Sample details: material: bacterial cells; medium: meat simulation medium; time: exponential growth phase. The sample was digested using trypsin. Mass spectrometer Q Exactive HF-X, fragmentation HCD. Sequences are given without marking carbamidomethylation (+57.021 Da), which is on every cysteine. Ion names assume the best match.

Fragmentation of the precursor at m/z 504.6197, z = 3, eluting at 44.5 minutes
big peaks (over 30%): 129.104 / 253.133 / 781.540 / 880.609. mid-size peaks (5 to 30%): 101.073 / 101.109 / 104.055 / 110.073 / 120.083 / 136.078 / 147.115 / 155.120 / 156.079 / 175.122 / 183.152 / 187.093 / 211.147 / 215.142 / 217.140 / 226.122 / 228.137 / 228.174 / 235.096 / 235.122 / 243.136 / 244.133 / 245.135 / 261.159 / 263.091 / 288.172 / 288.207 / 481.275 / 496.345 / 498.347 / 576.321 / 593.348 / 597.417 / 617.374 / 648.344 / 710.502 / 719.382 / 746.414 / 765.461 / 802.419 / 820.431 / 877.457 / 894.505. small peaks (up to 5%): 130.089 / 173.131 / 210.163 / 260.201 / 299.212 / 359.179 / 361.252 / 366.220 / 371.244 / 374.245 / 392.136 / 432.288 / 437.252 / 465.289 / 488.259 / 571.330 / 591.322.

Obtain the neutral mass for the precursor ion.
Applying (m/z − 1.00728) × 3 yields 1510.837 Da.

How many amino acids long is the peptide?
It has 14 residues.

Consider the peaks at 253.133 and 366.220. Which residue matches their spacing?
Delta = 113.087; match: leucine or isoleucine (L/I) (residue mass 113.084).

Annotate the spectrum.
156.079 y(1)
253.133 y(2)
366.220 y(3)
465.289 y(4)
593.348 y(5)
591.322 b(5)
648.344 b(6)
719.382 b(7)
820.431 b(8)
235.122 y(2)-H2O
576.321 y(5)-NH3
802.419 b(8)-H2O
101.109 a(1)
101.073 Imm-Q
110.073 Imm-H
136.078 Imm-Y

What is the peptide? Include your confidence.
KGEYLGATVQVIPH
Conf.: 0.99

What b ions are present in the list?
b5, b6, b7 and b8.

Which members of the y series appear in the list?
y1, y2, y3, y4 and y5.

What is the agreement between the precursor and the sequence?
Calculated m/z: 504.6121; error: +15.1 ppm.

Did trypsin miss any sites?
1 in total, after K1.